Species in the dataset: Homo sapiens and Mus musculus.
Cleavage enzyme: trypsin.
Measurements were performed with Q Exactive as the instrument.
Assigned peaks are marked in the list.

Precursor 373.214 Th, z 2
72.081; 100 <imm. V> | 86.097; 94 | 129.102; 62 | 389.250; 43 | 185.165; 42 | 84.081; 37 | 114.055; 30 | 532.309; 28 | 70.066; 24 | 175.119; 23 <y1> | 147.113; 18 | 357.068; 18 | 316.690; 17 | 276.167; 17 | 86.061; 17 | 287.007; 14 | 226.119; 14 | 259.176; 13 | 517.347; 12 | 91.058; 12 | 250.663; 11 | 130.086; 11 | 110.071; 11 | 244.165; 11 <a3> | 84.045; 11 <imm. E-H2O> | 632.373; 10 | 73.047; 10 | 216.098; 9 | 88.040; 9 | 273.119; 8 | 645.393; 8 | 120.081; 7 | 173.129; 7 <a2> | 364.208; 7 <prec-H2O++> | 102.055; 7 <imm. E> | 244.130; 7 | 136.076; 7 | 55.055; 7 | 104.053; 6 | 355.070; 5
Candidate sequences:
  TVAAEVR (0.40)
  TVPATTR (0.10)
Measured neutral mass: 744.413 Da